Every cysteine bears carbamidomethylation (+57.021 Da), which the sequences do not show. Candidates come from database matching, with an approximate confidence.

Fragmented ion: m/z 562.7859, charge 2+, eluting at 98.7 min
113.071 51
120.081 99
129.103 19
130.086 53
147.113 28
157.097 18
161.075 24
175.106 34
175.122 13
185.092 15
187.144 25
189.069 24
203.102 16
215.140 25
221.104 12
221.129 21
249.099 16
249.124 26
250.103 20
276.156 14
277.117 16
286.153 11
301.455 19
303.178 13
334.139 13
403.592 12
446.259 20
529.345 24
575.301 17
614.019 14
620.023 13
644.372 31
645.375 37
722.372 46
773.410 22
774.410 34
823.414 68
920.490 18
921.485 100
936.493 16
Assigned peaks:
| m/z | ion |
|---|---|
| 147.113 | y(1) +K |
| 276.156 | y(2) +E |
| 446.259 | y(4) +GL |
| 575.301 | y(5) +E |
| 722.372 | y(6) +F |
| 823.414 | y(7) +T |
| 936.493 | y(8) +I |
| 189.069 | b(2) +GM |
| 129.103 | y(1)-H2O |
| 130.086 | y(1)-NH3 |
| 161.075 | a(2) |
| 334.139 | int FEG |
| 120.081 | imm F |
Ranking: {"GMITFEGLEK": "almost certain"}
PTMs: none
Molecular formula: C50H81N11O16S
Monoisotopic mass: 1123.5583 Da
Error: -1.0 ppm
Backbone bonds with an ion: 7 of 9
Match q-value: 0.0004
From protein: Plasminogen receptor with a C-terminal lysine (PLGRKT, A0A8D0JQ42)
Residues: 165-174
Organism: Sus scrofa

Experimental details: The biological material was derived from Sus scrofa domesticus. The proteins underwent trypsin digestion. Instrument: Q Exactive HF; fragmentation: HCD.